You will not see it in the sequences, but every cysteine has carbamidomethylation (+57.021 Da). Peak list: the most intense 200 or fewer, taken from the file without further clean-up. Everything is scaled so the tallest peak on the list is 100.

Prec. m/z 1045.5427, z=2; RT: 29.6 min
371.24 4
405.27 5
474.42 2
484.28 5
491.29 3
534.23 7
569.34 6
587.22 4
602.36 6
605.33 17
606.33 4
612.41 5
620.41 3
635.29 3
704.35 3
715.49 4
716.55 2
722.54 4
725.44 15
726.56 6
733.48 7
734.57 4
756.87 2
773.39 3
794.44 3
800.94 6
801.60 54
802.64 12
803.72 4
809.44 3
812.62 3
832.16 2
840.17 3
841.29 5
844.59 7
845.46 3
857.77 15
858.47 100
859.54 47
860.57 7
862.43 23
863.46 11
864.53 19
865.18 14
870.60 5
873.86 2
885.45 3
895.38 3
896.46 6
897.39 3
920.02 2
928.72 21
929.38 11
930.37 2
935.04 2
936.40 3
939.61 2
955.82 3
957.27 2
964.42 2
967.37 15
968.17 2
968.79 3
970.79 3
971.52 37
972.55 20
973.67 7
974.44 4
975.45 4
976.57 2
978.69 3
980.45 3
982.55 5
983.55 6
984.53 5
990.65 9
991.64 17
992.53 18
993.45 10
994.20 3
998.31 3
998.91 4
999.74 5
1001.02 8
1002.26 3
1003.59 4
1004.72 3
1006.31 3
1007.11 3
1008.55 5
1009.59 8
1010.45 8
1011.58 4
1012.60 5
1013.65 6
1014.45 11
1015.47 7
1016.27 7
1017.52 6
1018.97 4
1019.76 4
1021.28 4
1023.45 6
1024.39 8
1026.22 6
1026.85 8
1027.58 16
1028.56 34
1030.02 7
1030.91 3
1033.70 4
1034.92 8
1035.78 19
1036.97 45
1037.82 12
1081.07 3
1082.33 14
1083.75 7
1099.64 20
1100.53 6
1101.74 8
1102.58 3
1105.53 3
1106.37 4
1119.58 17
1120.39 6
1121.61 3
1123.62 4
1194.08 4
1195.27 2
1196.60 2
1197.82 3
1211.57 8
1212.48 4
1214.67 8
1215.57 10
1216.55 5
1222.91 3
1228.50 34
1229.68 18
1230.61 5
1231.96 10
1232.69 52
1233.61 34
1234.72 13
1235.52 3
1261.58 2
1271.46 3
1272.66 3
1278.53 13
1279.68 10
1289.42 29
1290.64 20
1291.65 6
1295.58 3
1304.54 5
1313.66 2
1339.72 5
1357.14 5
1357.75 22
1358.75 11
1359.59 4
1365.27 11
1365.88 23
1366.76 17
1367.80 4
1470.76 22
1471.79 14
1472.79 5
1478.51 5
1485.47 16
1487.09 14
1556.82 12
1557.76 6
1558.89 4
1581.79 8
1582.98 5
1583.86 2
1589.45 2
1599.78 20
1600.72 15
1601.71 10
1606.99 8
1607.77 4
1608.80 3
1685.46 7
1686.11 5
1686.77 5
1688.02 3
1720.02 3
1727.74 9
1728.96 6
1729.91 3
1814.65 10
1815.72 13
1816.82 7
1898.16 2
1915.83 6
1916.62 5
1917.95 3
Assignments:
- y3, 405.27
- b4, 491.29
- y4, 534.23
- b5-H2O, 602.36
- y5, 605.33
- y5 13C, 606.33
- b5, 620.41
- y6, 704.35
- b6-H2O, 715.49
- b6, 733.48
- b6 13C, 734.57
- y7, 801.60
- y7 13C, 802.64
- y8, 858.47
- y8 13C, 859.54
- b7, 862.43
- b7 13C, 863.46
- y15++, 864.53
- y16++, 928.72
- y9, 971.52
- y9 13C, 972.55
- b8, 991.64
- p-H2O++, 1036.97
- y10, 1099.64
- y10 13C, 1100.53
- b9, 1119.58
- b9 13C, 1120.39
- y11-NH3, 1211.57
- y11-NH3 13C, 1212.48
- b10-H2O, 1214.67
- b10-NH3, 1215.57
- b10-NH3 13C, 1216.55
- y11, 1228.50
- y11 13C, 1229.68
- b10, 1232.69
- b10 13C, 1233.61
- b11-NH3, 1272.66
- y12-H2O, 1339.72
- y12, 1357.75
- y12 13C, 1358.75
- y13, 1470.76
- y13 13C, 1471.79
- b14, 1556.82
- b14 13C, 1557.76
- y14-H2O, 1581.79
- y14-H2O 13C, 1582.98
- y14, 1599.78
- y14 13C, 1600.72
Best match: AYKKELEEQLGPVAEETR
How sure: near certain, 99%
Elemental formula: C91H148N24O32
Calculated mass: 2089.0691 Da
Backbone bonds with an ion: 14 of 17
Stretches of unproven order: A1-Y2, E16-R18

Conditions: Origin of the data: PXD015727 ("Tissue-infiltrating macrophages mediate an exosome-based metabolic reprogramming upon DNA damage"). Sample species: Mus musculus. Experimental condition: run type: fraction series; material: bone marrow-derived macrophage conditioned medium; medium: serum-free medium; time: 24 hours culture; extract: SDS-PAGE gel slices, in-gel trypsin digest. Digestion enzyme: trypsin. Instrument used: LTQ Orbitrap. Fragment tolerance: 0.5 m/z.